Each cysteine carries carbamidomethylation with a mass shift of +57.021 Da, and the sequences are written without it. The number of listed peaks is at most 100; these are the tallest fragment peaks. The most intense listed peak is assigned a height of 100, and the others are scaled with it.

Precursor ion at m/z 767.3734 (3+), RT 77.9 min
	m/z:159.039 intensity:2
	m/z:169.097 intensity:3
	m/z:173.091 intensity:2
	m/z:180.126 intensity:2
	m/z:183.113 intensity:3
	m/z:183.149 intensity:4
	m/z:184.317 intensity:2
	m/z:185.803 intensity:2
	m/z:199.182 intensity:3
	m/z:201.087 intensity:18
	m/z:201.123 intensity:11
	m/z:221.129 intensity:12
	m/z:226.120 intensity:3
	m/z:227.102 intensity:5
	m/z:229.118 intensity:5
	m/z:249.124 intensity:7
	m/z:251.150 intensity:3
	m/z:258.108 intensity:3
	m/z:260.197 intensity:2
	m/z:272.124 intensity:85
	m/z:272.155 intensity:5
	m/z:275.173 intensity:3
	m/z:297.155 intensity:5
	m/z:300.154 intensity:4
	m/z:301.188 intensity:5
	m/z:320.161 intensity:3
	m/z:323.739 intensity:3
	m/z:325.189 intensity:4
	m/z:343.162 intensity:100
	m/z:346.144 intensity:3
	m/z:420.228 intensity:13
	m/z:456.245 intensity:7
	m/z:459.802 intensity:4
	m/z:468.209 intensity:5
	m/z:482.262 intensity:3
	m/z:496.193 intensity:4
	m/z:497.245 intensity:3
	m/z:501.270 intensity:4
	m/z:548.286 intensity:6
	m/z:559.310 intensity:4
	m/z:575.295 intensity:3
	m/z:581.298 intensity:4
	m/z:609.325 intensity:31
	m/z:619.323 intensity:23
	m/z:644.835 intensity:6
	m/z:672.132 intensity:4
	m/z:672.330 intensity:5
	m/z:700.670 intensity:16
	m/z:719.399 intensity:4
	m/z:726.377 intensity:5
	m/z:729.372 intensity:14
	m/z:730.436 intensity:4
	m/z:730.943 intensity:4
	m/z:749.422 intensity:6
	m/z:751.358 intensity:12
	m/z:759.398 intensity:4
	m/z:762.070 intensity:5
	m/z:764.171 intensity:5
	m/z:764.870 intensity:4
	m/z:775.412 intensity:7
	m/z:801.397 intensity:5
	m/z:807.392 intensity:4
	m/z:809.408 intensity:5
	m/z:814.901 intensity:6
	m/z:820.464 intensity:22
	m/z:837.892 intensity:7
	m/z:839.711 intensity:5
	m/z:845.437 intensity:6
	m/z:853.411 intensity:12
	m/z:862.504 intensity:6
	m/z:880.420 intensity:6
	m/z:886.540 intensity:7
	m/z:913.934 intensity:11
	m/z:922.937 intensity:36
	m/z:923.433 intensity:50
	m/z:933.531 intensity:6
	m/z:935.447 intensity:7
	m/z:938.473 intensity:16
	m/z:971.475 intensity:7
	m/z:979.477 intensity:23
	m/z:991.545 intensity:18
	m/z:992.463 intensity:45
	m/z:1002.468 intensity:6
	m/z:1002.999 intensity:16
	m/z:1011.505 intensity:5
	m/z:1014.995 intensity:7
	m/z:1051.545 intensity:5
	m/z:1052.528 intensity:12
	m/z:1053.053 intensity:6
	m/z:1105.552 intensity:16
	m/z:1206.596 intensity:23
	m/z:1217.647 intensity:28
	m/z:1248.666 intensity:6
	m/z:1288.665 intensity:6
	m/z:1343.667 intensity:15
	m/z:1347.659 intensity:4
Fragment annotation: 159.039 (b1); 183.113 (int LS-H2O); 201.123 (int LS); 229.118 (int DI); 251.150 (int IH); 260.197 (y2); 272.124 (b2); 343.162 (b3); 420.228 (y3); 456.245 (b4); 548.286 (y4); 619.323 (y5); 775.412 (y7); 814.901 (y15^2+); 913.934 (y17-H2O^2+); 922.937 (y17^2+); 923.433 (y17^2+ isotope); 935.447 (y8); 979.477 (y18^2+); 992.463 (y9); 1014.995 (y19^2+); 1105.552 (y10); 1206.596 (y11); 1343.667 (y12); 1347.659 (b13-H2O)
Best hit: [+43.0058]-DLALSEGDIHTLGCGVAQCLK (0.99)
Mods: carbamylation on the N-terminus
Molecular formula: C95H158N28O34S2
Error: +2.0 ppm
Matched intensity: 51%
Cleavages seen: 15 of 20
From protein: Integrin alpha-V (ITGAV, P06756)
Position in protein: 891-911
Organism: Homo sapiens
Measured neutral mass: 2299.098 Da
Residues the ladder does not order: S5-E6, G7-I9, G15-V16, L20-K21

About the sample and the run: Source species: Homo sapiens. Experimental condition: strain: U2OS; treatment: hydroxyurea; time: 2 h; extract: His10-SUMO-2 conjugate purification (denaturing). Protein cleavage by trypsin. Peptides were fragmented with HCD.